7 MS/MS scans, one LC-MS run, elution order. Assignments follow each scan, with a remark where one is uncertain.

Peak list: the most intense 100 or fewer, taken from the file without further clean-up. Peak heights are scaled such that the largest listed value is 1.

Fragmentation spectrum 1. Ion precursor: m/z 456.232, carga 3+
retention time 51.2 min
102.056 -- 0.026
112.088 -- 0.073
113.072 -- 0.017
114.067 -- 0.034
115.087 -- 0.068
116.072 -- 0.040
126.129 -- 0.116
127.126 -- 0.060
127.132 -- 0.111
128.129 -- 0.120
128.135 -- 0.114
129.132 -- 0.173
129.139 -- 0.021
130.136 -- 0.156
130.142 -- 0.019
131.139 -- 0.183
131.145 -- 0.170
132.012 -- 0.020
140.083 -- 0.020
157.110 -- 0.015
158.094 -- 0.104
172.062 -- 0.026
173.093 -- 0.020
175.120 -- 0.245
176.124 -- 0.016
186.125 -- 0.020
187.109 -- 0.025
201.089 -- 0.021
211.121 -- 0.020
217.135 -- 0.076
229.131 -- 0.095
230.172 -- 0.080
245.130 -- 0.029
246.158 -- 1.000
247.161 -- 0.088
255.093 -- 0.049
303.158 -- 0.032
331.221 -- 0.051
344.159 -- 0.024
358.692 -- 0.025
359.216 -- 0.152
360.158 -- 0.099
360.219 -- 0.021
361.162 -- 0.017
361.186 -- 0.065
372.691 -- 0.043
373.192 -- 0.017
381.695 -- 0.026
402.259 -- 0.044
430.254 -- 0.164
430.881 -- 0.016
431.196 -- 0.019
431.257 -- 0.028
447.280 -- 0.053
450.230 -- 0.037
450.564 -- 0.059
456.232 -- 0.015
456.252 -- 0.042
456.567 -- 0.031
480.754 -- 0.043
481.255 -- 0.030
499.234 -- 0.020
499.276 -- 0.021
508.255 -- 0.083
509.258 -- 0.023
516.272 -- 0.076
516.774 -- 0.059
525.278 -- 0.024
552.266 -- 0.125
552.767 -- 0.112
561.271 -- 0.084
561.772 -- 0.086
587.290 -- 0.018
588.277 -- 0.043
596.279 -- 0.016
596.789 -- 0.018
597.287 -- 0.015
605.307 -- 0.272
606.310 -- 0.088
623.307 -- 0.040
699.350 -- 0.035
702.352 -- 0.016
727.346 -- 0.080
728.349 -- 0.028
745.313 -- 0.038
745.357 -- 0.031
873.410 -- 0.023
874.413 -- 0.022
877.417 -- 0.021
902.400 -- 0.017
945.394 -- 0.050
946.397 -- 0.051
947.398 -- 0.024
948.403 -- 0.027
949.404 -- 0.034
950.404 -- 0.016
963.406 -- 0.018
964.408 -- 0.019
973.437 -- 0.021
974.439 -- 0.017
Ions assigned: -
Best hit: no confident match

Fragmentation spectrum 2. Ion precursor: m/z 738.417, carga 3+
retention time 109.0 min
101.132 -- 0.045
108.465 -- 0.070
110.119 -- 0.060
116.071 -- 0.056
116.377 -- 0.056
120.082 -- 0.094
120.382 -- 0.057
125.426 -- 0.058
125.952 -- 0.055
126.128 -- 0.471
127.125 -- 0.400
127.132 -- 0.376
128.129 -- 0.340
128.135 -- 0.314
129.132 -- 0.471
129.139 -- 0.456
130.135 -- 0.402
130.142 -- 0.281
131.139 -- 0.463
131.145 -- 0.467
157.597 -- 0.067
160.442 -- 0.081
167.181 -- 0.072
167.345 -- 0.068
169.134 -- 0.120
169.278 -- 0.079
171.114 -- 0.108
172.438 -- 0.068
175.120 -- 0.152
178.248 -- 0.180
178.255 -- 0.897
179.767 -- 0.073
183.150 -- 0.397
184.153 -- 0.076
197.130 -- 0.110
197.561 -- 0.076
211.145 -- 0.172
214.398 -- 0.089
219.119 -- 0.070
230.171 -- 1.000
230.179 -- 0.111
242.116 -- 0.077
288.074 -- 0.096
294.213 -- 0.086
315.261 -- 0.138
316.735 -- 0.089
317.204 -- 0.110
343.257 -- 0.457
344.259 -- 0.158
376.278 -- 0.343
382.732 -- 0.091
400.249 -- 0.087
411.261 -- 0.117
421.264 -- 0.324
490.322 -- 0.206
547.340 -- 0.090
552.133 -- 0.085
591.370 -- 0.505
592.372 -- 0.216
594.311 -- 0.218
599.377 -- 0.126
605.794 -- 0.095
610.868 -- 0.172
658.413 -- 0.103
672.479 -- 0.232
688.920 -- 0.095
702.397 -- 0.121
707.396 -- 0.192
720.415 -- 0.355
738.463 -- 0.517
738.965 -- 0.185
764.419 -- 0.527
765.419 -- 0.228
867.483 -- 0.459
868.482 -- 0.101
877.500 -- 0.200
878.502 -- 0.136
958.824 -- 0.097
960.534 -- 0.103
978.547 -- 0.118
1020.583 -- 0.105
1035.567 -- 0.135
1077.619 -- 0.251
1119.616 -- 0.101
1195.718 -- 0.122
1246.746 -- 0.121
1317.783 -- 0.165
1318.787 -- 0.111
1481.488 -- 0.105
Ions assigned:
y1 +K[+229.1629]	376.278
y2 +N	490.322
y3 +T	591.370
y4 +E	720.415
y5 +F	867.483
y7 +PI	1077.619
b1 +[+229.1629]-S	317.204
b3 +SW[+3.9949]	594.311
b4 +I	707.396
b5 +G	764.419
b6 +L	877.500
b7 +T	978.547
b8 +G	1035.567
y4-H2O	702.397
b7-H2O	960.534
immonium F	120.082
intact tag	230.171
tag reporter	126.128
tag reporter	127.125
tag reporter	127.132
tag reporter	128.129
tag reporter	128.135
tag reporter	129.132
tag reporter	129.139
tag reporter	130.135
tag reporter	130.142
tag reporter	131.139
tag reporter	131.145
y3 isotope	592.372
b5 isotope	765.419
y5 isotope	868.482
b6 isotope	878.502
Best hit: [+229.1629]-SSW[+3.9949]IGLTGTPIFETNK[+229.1629] (confidence 90%)
Molecular formula: C95[13C]8H163N21[15N]2O30 | Protein match: Type I restriction enzyme endonuclease subunit (Dhaf_3955, B8FSI0)

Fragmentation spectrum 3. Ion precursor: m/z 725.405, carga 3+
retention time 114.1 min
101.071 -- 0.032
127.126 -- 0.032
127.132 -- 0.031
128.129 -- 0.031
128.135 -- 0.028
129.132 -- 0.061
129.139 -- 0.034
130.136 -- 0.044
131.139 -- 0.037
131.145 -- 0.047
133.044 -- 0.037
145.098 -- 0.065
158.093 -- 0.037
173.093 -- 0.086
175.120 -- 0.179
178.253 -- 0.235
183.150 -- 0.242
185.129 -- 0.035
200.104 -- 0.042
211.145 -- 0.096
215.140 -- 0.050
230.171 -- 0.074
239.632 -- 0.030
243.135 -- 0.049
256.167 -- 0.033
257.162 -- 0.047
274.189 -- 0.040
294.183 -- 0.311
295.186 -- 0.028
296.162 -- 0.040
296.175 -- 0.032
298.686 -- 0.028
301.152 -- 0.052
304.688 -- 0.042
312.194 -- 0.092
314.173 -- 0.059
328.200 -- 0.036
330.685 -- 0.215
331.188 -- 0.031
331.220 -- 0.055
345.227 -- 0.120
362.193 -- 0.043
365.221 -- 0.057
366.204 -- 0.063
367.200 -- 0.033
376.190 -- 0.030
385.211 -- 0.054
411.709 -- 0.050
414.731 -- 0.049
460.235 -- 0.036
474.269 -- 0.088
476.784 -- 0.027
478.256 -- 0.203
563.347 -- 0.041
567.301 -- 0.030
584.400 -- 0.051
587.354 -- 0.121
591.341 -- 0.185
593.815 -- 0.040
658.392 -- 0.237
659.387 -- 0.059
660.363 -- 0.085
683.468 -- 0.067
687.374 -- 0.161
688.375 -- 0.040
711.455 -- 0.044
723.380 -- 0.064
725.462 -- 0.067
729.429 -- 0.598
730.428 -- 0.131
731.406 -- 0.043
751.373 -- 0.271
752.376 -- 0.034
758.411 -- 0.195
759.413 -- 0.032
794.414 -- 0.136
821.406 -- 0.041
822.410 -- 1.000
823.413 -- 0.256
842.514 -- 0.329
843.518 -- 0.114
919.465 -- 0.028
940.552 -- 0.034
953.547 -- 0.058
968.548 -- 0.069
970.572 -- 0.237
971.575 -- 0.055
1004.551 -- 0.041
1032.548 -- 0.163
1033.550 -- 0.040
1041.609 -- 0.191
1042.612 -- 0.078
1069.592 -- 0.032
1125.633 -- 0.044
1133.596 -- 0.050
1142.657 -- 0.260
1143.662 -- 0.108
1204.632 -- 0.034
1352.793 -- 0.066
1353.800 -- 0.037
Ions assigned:
y1 +R	175.120
y2 +V	274.189
y3 +A	345.227
y4 +E	474.269
y5 +L	587.354
y5^2	294.183
y6 +A	658.392
y7 +A	729.429
y7^2	365.221
y8 +L	842.514
y9 +Q	970.572
y10 +A	1041.609
y11 +T	1142.657
y13 +PI	1352.793
b1 +[+229.1629]-T	331.220
b2 +M[+15.9949]	478.256
b3 +L	591.341
b4 +C[+57.0215]	751.373
b5 +A	822.410
b6 +P	919.465
b7 +I	1032.548
b8 +T	1133.596
b9 +A	1204.632
y1-NH3	158.093
y2-NH3	257.162
y3-NH3	328.200
y9-NH3	953.547
y9-H2O^2	476.784
y11-NH3	1125.633
b4-CH4SO	687.374
b5-CH4SO	758.411
b7-CH4SO	968.548
b8-CH4SO	1069.592
a3	563.347
a4	723.380
a5	794.414
a7	1004.551
internal TA-CO	145.098
internal TA	173.093
internal PI-CO	183.150
internal LA	185.129
internal AQ	200.104
internal PI	211.145
internal IT	215.140
internal LE	243.135
internal LAA	256.167
internal ALE-H2O	296.162
internal TAQ	301.152
internal PIT	312.194
internal ALE	314.173
internal AALE	385.211
immonium Q	101.071
immonium C(cam)	133.044
intact tag	230.171
tag reporter	127.126
tag reporter	127.132
tag reporter	128.129
tag reporter	128.135
tag reporter	129.132
tag reporter	129.139
tag reporter	130.136
tag reporter	131.139
tag reporter	131.145
b4-CH4SO isotope	688.375
y7 isotope	730.428
b4 isotope	752.376
b5-CH4SO isotope	759.413
b5 isotope	823.413
y8 isotope	843.518
y9 isotope	971.575
b7 isotope	1033.550
y10 isotope	1042.612
y11 isotope	1143.662
y13 isotope	1353.800
Best hit: [+229.1629]-TM[+15.9949]LC[+57.0215]APITAQLAALEAVR (confidence 99%)
Molecular formula: C91[13C]4H165N24[15N]O28S2 | Protein match: Aminotransferase (Dhaf_2403, B8FTJ7)

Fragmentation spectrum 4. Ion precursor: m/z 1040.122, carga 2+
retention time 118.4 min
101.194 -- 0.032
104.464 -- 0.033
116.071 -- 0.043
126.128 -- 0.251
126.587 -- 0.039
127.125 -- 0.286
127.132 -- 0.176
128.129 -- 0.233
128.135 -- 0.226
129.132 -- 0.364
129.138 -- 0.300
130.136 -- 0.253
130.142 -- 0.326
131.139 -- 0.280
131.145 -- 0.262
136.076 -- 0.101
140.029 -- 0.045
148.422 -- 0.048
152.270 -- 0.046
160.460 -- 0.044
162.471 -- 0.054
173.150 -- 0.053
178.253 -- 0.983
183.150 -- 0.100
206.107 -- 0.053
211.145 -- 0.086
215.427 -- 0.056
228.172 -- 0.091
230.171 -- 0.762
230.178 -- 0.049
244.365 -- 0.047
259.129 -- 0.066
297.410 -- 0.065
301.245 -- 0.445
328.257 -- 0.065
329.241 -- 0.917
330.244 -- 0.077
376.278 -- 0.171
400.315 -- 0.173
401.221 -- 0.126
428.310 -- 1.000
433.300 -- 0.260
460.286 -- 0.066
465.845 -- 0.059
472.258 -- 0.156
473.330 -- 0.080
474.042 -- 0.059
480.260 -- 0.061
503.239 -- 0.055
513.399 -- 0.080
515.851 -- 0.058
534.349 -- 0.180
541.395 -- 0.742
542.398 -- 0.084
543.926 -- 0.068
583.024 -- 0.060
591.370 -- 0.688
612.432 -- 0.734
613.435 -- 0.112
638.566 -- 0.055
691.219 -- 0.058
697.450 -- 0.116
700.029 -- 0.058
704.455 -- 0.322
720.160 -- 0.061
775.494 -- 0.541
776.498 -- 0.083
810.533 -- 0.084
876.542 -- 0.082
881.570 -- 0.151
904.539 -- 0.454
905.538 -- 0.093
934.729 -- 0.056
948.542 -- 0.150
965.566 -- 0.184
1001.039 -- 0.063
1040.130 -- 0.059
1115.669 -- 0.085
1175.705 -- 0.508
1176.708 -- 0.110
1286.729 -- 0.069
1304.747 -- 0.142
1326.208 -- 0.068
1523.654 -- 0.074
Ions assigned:
y1 +K[+229.1629]	376.278
y2 +G	433.300
y3 +T	534.349
y4 +G	591.370
y5 +I	704.455
y7 +W[+3.9949]A	965.566
y9 +PI	1175.705
b1 +[+229.1629]-V	329.241
b2 +V	428.310
b3 +I	541.395
b4 +A	612.432
b5 +Y	775.494
b6 +E	904.539
b9 +PIW[+3.9949]	1304.747
y7-NH3	948.542
a1	301.245
a2	400.315
a3	513.399
a6	876.542
internal PI-CO	183.150
internal PI	211.145
internal PIW[+3.9949]	401.221
internal PIW[+3.9949]A	472.258
immonium Y	136.076
intact tag	230.171
tag reporter	126.128
tag reporter	127.125
tag reporter	127.132
tag reporter	128.129
tag reporter	128.135
tag reporter	129.132
tag reporter	129.138
tag reporter	130.136
tag reporter	130.142
tag reporter	131.139
tag reporter	131.145
b1 isotope	330.244
b3 isotope	542.398
b4 isotope	613.435
b5 isotope	776.498
b6 isotope	905.538
y9 isotope	1176.708
Best hit: [+229.1629]-VVIAYEPIW[+3.9949]AIGTGK[+229.1629] (confidence 85%)
Molecular formula: C93[13C]8H161N19[15N]2O25 | Protein match: Triosephosphate isomerase (tpiA, B8FXW1)

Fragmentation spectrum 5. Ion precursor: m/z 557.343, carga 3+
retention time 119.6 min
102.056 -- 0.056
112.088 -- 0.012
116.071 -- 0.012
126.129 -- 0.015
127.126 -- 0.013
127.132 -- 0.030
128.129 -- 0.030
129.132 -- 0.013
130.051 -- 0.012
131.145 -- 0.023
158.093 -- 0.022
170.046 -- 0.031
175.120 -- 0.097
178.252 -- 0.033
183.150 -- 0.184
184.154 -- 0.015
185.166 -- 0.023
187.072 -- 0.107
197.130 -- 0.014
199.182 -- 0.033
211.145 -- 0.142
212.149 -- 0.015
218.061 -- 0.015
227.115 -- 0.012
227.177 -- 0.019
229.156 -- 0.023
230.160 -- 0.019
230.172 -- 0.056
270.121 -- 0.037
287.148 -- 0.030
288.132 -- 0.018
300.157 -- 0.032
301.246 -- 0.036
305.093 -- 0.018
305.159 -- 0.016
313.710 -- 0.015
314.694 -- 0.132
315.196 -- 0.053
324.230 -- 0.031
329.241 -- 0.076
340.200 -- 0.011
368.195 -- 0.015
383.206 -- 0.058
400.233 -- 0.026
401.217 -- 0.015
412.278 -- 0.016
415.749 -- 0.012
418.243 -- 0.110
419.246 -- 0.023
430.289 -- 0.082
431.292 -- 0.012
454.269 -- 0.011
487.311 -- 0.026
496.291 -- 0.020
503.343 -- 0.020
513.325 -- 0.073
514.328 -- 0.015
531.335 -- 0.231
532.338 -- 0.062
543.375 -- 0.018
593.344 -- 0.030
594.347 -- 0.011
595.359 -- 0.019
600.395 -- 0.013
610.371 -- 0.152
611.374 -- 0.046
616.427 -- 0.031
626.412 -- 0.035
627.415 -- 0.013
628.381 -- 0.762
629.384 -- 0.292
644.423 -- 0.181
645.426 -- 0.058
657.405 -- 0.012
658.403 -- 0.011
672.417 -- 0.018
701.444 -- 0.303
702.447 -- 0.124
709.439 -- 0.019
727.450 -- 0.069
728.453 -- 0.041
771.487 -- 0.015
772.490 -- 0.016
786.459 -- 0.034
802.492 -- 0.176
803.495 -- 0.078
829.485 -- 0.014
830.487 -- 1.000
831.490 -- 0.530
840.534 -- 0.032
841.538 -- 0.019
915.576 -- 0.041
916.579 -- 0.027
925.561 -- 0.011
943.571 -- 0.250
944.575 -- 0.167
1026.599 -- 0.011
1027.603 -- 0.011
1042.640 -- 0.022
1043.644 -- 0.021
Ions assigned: -
Best hit: unassigned

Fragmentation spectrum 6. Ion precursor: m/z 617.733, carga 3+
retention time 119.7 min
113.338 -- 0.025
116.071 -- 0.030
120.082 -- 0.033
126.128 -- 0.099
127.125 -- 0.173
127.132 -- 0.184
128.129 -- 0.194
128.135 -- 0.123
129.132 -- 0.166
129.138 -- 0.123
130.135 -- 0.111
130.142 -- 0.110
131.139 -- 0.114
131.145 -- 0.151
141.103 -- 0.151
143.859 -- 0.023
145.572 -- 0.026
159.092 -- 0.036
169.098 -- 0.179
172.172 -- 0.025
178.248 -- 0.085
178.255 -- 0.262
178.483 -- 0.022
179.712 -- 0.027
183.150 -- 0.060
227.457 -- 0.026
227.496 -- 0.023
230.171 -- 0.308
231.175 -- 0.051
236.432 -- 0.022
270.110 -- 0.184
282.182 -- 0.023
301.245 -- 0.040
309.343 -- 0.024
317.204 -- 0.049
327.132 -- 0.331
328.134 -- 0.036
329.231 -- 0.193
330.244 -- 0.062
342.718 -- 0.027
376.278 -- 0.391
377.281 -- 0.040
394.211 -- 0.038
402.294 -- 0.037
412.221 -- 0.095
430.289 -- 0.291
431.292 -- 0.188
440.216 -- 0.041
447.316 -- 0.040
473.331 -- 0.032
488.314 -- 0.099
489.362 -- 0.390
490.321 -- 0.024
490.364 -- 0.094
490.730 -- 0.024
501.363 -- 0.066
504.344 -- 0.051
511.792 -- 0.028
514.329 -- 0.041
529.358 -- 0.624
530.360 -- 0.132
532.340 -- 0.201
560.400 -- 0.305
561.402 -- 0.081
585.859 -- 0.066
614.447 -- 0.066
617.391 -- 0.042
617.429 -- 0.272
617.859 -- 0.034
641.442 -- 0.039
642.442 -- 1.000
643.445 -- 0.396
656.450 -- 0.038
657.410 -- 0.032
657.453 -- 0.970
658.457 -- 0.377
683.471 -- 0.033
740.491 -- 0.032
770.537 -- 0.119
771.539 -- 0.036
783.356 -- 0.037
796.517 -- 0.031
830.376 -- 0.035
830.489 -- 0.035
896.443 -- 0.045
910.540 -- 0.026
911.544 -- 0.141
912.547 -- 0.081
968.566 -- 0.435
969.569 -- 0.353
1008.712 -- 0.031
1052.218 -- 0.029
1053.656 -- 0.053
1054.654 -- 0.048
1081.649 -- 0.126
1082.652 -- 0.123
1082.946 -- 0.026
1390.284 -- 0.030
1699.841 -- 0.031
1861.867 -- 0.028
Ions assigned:
y1 +K[+229.1629]	376.278
y2 +L	489.362
y3 +A	560.400
y4 +P	657.453
y4^2	329.231
y5 +L	770.537
b1 +[+229.1629]-S	317.204
b2 +L	430.289
b3 +V	529.358
b4 +L	642.442
b6 +PG	796.517
b7 +D	911.544
b8 +G	968.566
b9 +L	1081.649
a2	402.294
a3	501.363
a4	614.447
a9	1053.656
internal PA-CO	141.103
internal PA	169.098
internal PGD	270.110
internal LPA	282.182
internal PGDG	327.132
internal PGDGL	440.216
intact tag	230.171
tag reporter	126.128
tag reporter	127.125
tag reporter	127.132
tag reporter	128.129
tag reporter	128.135
tag reporter	129.132
tag reporter	129.138
tag reporter	130.135
tag reporter	130.142
tag reporter	131.139
tag reporter	131.145
intact tag isotope	231.175
internal PGDG isotope	328.134
y1 isotope	377.281
y2 isotope	490.364
b3 isotope	530.360
y3 isotope	561.402
b4 isotope	643.445
y4 isotope	658.457
y5 isotope	771.539
b7 isotope	912.547
b8 isotope	969.569
a9 isotope	1054.654
b9 isotope	1082.652
Best hit: [+229.1629]-SLVLPGDGLLPALK[+229.1629] (confidence 99%)
Molecular formula: C81[13C]8H153N17[15N]2O22 | Protein match: Peptidoglycan-binding LysM (Dhaf_2152, B8FS48)

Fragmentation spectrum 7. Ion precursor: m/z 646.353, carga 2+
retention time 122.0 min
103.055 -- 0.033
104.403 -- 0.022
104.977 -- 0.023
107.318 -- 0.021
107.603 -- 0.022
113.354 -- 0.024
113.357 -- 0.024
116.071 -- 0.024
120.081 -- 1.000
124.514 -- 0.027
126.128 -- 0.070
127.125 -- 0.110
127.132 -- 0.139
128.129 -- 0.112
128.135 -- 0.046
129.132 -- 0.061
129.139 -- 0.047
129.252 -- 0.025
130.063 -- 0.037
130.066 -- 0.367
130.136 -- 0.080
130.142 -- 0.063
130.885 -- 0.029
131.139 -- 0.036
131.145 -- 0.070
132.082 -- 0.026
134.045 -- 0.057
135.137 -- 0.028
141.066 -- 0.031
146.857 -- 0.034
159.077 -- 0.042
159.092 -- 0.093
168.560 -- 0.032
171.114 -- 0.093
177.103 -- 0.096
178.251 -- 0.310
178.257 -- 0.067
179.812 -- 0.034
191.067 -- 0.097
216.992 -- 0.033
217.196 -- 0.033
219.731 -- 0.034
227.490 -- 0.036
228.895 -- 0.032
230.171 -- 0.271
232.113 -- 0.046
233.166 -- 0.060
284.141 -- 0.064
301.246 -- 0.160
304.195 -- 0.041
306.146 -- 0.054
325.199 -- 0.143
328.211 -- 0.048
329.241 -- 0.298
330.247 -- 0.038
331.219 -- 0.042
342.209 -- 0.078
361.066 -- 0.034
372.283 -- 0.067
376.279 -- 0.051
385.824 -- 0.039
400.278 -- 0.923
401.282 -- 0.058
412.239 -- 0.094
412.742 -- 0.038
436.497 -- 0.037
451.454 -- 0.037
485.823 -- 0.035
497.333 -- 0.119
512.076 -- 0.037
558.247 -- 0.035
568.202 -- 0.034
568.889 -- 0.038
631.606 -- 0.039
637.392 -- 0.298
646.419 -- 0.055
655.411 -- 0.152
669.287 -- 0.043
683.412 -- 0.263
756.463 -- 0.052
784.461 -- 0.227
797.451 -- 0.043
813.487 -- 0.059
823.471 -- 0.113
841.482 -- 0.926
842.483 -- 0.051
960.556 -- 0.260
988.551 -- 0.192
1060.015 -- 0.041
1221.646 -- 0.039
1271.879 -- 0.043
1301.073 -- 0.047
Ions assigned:
y1 +D	134.045
y2 +G	191.067
b1 +[+229.1629]-V	329.241
b2 +A	400.278
b3 +P	497.333
b4 +W	683.412
b5 +T	784.461
b6 +G	841.482
b7 +F	988.551
b6-H2O	823.471
a1	301.246
a2	372.283
a5	756.463
a6	813.487
a7	960.556
internal TG-H2O	141.066
internal TG	159.077
internal LG	171.114
internal PW	284.141
internal TGF	306.146
immonium F	120.081
immonium W	159.092
intact tag	230.171
tag reporter	126.128
tag reporter	127.125
tag reporter	127.132
tag reporter	128.129
tag reporter	128.135
tag reporter	129.132
tag reporter	129.139
tag reporter	130.136
tag reporter	130.142
tag reporter	131.139
tag reporter	131.145
b1 isotope	330.247
b2 isotope	401.282
b6 isotope	842.483
Best hit: [+229.1629]-VAPWTGFLGD (confidence 99%)
Molecular formula: C59[13C]4H91N12[15N]O16 | Protein match: CO-methylating acetyl-CoA synthase (Dhaf_2797, B8FXA2)

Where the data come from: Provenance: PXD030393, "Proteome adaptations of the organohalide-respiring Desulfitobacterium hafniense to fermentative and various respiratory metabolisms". The sample under study is from Desulfitobacterium hafniense DCB-2. The sample: strain: DCB-2; material: cells; extract: OFF-Gel peptide fraction; fraction: 07. Digestion enzyme: trypsin. Instrument: Orbitrap Fusion Lumos (fragmentation by HCD).